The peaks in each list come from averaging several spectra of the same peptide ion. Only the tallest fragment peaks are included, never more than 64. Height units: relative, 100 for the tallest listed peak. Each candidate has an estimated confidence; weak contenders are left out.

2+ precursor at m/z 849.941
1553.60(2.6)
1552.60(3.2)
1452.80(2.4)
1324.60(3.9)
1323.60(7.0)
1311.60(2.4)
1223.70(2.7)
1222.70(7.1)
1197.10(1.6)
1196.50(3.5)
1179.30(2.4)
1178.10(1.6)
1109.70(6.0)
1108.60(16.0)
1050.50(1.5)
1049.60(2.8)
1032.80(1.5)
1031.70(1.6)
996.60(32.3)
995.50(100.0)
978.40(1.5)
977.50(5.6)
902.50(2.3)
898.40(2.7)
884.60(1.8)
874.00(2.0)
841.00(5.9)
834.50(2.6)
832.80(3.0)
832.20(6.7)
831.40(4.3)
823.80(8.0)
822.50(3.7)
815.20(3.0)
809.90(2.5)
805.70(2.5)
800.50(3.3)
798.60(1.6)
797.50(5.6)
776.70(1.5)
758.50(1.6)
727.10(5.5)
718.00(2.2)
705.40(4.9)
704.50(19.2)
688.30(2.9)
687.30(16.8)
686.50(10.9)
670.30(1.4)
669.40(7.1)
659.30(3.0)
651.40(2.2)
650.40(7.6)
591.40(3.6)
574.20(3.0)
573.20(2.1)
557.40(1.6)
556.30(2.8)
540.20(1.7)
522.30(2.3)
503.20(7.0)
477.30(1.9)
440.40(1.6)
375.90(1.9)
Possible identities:
1) VFETNLPTFFDQLK [very strong]
Chemical formula: C81H119N17O23 | Theoretical neutral mass: 1697.8665 Da | Backbone bonds with an ion: 12 of 13 | Taxon: Schizosaccharomyces pombe
Assigned peaks: b4 (477.30); y4 (503.20); b5-H2O (573.20); b5-NH3 (574.20); b5 (591.40); y5 (650.40); y5 13C (651.40); b6-H2O (686.50); b6-NH3 (687.30); b6-NH3 13C (688.30); b6 (704.50); b6 13C (705.40); y12(2+) (727.10); y6 (797.50); y6 13C (798.60); y13(2+) (800.50); p-H2O(2+) (841.00); y7 (898.40); b8 (902.50); y8-H2O (977.50); y8-H2O 13C (978.40); y8 (995.50); y8 13C (996.60); b9 (1049.60); b9 13C (1050.50); y9 (1108.60); y9 13C (1109.70); b10 (1196.50); y10 (1222.70); y10 13C (1223.70); b11 (1311.60); y11 (1323.60); y11 13C (1324.60); y12 (1452.80); b13 (1552.60); b13 13C (1553.60)

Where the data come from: The biological material was derived from Schizosaccharomyces pombe. Note that fragmentation was by CID. Low-resolution MS/MS; allow 0.5 m/z on fragment masses.